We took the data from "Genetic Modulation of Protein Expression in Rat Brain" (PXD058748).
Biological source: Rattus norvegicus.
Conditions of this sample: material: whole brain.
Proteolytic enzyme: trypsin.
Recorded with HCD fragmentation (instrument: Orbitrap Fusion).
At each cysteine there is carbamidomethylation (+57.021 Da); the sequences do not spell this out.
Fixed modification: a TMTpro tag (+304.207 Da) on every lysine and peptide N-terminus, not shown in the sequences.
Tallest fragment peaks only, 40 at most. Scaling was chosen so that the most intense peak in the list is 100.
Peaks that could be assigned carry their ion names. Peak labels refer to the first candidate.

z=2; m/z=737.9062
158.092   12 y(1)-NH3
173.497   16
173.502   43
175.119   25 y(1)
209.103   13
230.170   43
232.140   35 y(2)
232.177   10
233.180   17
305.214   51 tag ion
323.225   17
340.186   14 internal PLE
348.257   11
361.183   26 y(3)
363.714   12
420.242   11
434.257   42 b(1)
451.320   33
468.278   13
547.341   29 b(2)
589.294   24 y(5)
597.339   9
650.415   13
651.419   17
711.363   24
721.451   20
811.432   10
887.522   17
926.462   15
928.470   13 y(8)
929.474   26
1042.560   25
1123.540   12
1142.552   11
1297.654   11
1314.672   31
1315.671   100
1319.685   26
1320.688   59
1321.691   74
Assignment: ELPLEVEEGR
How sure: 0.99
PTMs: only the fixed ones
Molecular formula: C58[13C]7H108N14[15N]2O22
Calculated monoisotopic mass: 1473.8000 Da
Precursor error: -1.4 ppm
Cleavages seen: 6 of 9
Source protein: Galanin peptides (Gal, P10683)
Species: Rattus norvegicus